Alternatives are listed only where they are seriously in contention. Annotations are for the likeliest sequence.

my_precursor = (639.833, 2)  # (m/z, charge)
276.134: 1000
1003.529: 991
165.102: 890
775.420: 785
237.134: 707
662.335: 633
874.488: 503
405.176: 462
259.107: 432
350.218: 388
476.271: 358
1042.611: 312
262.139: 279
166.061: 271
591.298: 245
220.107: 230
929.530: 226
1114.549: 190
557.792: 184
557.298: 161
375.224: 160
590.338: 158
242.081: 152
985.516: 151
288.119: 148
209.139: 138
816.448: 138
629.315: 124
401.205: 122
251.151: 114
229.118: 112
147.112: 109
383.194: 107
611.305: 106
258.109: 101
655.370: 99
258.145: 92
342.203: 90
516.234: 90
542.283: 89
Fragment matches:
- 147.112: y1 +K
- 262.139: y2 +D
- 375.224: y3 +I
- 476.271: y4 +T
- 591.298: y5 +D
- 662.335: y6 +A
- 775.420: y7 +I
- 874.488: y8 +V
- 1003.529: y9 +E
- 276.134: b2 +FQ
- 405.176: b3 +E
- 985.516: y9-H2O
- 557.298: y10-H2O++
- 259.107: b2-NH3
- 1114.549: b10-H2O
- 229.118: internal EV
- 258.109: internal QE
- 288.119: internal ADT
- 342.203: internal EVI
- 401.205: internal IADT
Shortlist:
#1 FQEVIADTIDK: 99%
Modified residues: none
Elemental formula: C57H91N13O20
Explained intensity: 60%
Bonds covered: 9 of 10
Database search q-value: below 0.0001
Protein: oxoglutarate dehydrogenase (succinyl-transferring) (B9G79_05650, A0A1Z3N6K0)
Taxon: Bdellovibrio bacteriovorus
Observed mass: 1277.651 Da
Looks chimeric with: VHLLLDEALQK, charge 2, m/z 639.87; its peaks: b2 237.134, b3 350.218, y7 816.448, y8 929.530, y9 1042.611

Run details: Conditions of this sample: organism: Bdellovibrio bacteriovorus; material: cells; extract: whole cell extract; method: Q Exactive, HCD, 120 min gradient. Protein digestion was performed with trypsin. Fragmentation | HCD.